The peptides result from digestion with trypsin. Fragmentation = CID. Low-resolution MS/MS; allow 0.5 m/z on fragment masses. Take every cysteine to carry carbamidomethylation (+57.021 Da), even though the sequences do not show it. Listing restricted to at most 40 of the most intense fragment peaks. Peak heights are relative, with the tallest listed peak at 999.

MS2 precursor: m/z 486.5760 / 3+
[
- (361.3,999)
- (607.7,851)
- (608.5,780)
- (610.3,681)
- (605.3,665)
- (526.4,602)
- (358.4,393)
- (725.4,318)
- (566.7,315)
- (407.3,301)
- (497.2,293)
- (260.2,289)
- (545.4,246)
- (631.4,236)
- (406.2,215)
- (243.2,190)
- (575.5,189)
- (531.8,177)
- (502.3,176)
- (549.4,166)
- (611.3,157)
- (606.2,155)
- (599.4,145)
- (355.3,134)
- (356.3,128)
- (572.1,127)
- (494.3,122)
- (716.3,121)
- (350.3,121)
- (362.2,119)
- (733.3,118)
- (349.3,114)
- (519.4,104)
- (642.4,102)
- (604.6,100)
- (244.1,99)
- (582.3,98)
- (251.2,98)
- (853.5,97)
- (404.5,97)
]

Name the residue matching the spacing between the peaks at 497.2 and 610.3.
The residue mass of leucine or isoleucine (L/I) is 113.1, which matches the gap of 113.1.

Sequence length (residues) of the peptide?
A total of 11 residues.

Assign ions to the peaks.
361.3 (y2) | 605.3 (y4) | 733.3 (y5) | 604.6 (y9^2+) | 251.2 (b2) | 350.3 (b3) | 497.2 (b4) | 610.3 (b5) | 725.4 (b6) | 853.5 (b7) | 549.4 (b9^2+) | 642.4 (b10^2+) | 716.3 (y5-NH3) | 362.2 (y2 13C) | 606.2 (y4 13C) | 611.3 (b5 13C)

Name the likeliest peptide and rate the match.
LHVFLDQEDWR
Estimated probability: 0.99

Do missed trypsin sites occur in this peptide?
No site was missed.

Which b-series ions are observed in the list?
b2, b3, b4, b5, b6, b7, b9 and b10.

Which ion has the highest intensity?
Identity of m/z 361.3: y2 - the last 2 residues (WR), charge 1+.

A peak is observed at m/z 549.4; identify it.
The ion observed at m/z 549.4 is b9^2+. It represents the first 9 residues (LHVFLDQED), charge 2+.